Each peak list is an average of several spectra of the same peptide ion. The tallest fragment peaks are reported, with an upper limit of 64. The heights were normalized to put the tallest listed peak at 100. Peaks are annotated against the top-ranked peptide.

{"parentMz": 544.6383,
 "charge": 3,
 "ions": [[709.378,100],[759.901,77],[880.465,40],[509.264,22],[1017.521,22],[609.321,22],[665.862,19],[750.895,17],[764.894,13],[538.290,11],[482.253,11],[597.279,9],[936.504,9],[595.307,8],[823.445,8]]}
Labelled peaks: 482.25 y4; 597.28 y5; 823.45 y7; 880.47 y8; 1017.52 y9; 509.26 y9++; 609.32 y11++; 665.86 y12++; 709.38 y13++; 759.90 y14++; 750.90 y14-H2O++
Proposed peptide: LTSLSLHGLLDYTAK - 99%
PTMs: none; Chemical formula: C74H122N18O23; Theoretical neutral mass: 1630.8930 Da; Share of listed intensity explained: 89%; Bonds covered: 9 of 14

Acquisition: The sample was taken from Zea mays. Fragmentation type: CID.